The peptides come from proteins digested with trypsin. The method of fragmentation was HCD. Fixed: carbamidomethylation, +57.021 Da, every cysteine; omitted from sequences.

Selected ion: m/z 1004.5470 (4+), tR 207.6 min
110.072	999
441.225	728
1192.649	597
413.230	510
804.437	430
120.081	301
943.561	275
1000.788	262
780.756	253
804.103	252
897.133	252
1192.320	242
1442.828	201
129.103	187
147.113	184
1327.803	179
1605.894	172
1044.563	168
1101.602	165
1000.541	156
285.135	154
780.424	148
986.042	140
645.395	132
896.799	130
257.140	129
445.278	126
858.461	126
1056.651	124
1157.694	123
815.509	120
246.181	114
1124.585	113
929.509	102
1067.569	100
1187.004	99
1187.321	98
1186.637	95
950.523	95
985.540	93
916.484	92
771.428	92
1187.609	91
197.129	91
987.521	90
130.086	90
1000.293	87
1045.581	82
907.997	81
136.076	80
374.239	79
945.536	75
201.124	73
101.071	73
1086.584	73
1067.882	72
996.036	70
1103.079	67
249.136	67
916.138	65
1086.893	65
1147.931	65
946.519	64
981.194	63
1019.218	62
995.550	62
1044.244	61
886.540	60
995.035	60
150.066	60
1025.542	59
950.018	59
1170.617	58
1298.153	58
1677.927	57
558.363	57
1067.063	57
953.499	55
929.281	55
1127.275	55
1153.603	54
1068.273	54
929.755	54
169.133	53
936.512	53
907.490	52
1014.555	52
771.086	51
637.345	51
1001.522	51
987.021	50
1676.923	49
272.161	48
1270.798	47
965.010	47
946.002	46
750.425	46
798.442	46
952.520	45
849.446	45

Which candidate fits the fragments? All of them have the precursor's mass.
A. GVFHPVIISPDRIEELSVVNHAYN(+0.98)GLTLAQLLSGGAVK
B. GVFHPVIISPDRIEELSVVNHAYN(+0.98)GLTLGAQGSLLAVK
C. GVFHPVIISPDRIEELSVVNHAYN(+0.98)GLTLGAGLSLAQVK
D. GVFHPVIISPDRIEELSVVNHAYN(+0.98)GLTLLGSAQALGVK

Final answer: C, GVFHPVIISPDRIEELSVVNHAYN(+0.98)GLTLGAGLSLAQVK.

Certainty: high
Fragment ions: 110.072 = imm H, 441.225 = b4, 1192.649 = y34^3+ 13C, 413.230 = a4, 804.437 = b22^3+ 13C, 120.081 = imm F, 943.561 = y10, 1000.788 = precursor-NH3^4+ 13C2, 780.756 = b21^3+ 13C, 804.103 = b22^3+, 897.133 = b24^3+ 13C, 1192.320 = y34^3+, 1442.828 = y15, 129.103 = a2, 147.113 = y1, 1327.803 = y14, 1605.894 = y16, 1044.563 = b19^2+, 1101.602 = b20^2+, 1000.541 = precursor-NH3^4+ 13C, 285.135 = internal FH, 780.424 = b21^3+, 986.042 = b18-H2O^2+, 645.395 = y6, 896.799 = b24^3+, 257.140 = internal FH-CO, 445.278 = y4, 858.461 = b23^3+, 1056.651 = y11, 1157.694 = y12, 815.509 = y8, 246.181 = y2, 1067.569 = b30^3+, 197.129 = internal PV, 130.086 = y1-NH3, 1000.293 = precursor-NH3^4+, 907.997 = y18^2+ 13C, 136.076 = imm Y, 374.239 = y3, 201.124 = internal IS, 101.071 = imm Q, 1086.584 = b31^3+, 886.540 = y9, 995.035 = b18^2+, 1677.927 = y17 13C, 558.363 = y5, 953.499 = b26^3+, 169.133 = internal PV-CO, 936.512 = b17-H2O^2+, 907.490 = y18^2+, 637.345 = b6, 1676.923 = y17, 272.161 = internal GLT, 750.425 = b7